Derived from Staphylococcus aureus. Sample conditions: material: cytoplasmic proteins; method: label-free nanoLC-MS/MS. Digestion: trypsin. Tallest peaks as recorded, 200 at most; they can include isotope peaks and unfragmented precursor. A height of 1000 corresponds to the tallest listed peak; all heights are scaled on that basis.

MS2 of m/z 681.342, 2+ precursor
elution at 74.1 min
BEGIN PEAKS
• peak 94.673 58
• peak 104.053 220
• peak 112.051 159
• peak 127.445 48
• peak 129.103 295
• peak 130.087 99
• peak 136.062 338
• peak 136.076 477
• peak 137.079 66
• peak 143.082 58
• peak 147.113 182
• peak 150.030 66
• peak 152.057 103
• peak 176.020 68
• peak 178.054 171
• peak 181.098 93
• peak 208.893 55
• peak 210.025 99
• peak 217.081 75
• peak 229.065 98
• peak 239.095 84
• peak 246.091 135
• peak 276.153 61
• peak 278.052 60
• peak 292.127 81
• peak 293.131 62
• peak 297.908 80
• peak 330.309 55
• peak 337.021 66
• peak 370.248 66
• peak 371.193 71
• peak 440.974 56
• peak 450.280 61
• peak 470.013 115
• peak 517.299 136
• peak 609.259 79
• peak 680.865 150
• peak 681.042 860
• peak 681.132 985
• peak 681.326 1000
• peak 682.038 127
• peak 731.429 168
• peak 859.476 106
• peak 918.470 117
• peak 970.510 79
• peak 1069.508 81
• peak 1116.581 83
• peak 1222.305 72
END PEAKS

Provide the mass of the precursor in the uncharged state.
With 1.00728 as the proton mass, (m/z − 1.00728) × 2 = 1360.669 Da.

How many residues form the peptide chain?
It contains 11 residues.

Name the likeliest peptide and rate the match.
MNEQQTIEQIK, very strong

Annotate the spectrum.
104.053,immonium M
129.103,y1-H2O
130.087,y1-NH3
147.113,y1
229.065,b2-NH3
246.091,b2
370.248,y3-H2O
371.193,int IEQ
517.299,y4
731.429,y6
859.476,y7
970.510,y8-NH3
1116.581,y9